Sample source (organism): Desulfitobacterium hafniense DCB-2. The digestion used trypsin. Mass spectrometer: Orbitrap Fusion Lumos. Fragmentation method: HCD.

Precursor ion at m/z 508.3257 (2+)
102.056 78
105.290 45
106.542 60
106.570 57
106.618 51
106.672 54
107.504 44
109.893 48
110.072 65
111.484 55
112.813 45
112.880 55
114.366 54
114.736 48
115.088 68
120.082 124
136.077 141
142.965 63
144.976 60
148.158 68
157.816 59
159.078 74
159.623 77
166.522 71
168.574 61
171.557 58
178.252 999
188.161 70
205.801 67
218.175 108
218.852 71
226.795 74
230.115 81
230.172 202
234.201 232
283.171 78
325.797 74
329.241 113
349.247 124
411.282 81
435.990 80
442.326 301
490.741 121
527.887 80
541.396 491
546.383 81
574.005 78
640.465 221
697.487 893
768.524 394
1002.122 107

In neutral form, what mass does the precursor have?
1014.637 Da, obtained as 2 × (m/z − 1.00728).

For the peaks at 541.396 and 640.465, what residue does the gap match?
Gap of 99.069 observed, consistent with residue mass 99.068 for valine (V).

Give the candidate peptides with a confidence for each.
(tmt)-VIVVGAAAS
Chance of being right: 98%

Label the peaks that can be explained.
b1 (329.241); b2 (442.326); b3 (541.396); b4 (640.465); b5 (697.487); b6 (768.524); y2-H2O (159.078); y3-H2O (230.115); whole tag (230.172)

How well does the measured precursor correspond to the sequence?
m/z (calc) = 508.3211; error = +9.1 ppm.

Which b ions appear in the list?
b1, b2, b3, b4, b5 and b6.

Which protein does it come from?
Putative cell wall binding repeat 2-containing protein (Dhaf_4483, B8FWI6), residues 108 to 116.